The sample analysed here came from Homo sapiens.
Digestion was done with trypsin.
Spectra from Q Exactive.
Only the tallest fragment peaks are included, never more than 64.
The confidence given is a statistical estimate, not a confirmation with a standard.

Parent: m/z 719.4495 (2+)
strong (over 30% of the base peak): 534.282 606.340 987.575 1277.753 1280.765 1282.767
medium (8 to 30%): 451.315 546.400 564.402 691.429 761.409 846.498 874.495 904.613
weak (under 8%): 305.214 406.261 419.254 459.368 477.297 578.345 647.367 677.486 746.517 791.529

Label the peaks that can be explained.
b6	987.575
b2	534.282
b5	874.495
y1	451.315
y2	564.402
b4	761.409
y5	904.613
a5	846.498
whole tag	305.214
b1	419.254
y4	791.529
b3	647.367
y3	677.486

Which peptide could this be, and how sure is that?
* [+304.2071]-NDINILK[+304.2071] 99%

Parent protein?
Golgi apparatus protein 1 (GLG1, Q92896), residues 243 to 249.

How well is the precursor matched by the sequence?
The theoretical m/z is 719.4497, which gives an error of -0.3 ppm.

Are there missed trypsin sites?
No missed cleavages.